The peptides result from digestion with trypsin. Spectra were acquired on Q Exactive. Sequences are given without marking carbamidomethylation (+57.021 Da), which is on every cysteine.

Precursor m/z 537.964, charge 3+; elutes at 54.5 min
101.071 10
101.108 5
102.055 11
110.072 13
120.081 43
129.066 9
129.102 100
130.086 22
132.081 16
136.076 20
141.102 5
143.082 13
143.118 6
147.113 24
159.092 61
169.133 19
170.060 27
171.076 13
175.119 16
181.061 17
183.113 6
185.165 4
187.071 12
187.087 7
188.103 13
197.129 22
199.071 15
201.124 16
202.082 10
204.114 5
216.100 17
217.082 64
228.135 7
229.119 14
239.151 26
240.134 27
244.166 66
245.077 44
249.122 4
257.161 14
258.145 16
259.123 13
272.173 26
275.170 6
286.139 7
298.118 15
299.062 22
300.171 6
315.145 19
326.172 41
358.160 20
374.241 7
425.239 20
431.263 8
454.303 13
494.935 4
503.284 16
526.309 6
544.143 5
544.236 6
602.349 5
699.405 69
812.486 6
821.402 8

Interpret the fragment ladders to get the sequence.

The precursor ion (m/z 537.964, charge 3+) has a neutral mass of 1610.870 Da.

y series, read from the C-terminus, starting from water plus a proton (19.018):
y1 147.113: +128.095 = K
y2 275.170: +128.057 = Q
y3 374.241: +99.071 = V
y4 503.284: +129.043 = E
y5 602.349: +99.065 = V
y6 699.405: +97.056 = P
y7 812.486: +113.081 = L/I
Last y ion to MH+: 799.39 = an open gap

Start at 1.007 (a proton) and follow the b series from the N-terminus:
b2 245.077: +244.070 = a gap consistent with D + E, or M(+15.99) + P
b3 358.160: +113.083 = L/I
b4 544.236: +186.076 = W

Between the cleavages of b 544.236 and y 812.486, by the precursor mass: 256.16 = a gap consistent with K + Q

Together the steps give (244.070 Da)LW(256.16 Da)LPVEVQK, with each open stretch written as its mass. Each L may be isoleucine.

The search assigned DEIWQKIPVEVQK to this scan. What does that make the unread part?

244.070 Da is DE, whose residues add up to 244.070.
256.16 Da is QK, whose residues add up to 256.154.
Its calculated mass is 1610.867 Da, and the precursor gives 1610.870.

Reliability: high
Fragment ions: y1-H2O at 129.102, y6 at 699.405, a2 at 217.082, imm. W at 159.092, b2 at 245.077, internal PVE at 326.172, y1 at 147.113, y1-NH3 at 130.086, internal PVEV at 425.239, b3 at 358.160, y2-NH3 at 258.145, y4 at 503.284, y2-H2O at 257.161, imm. E at 102.055, imm. Q at 101.071, y3 at 374.241, y7 at 812.486, y9-NH3^2 at 526.309, b4 at 544.236, y2 at 275.170, imm. K at 101.108, y5 at 602.349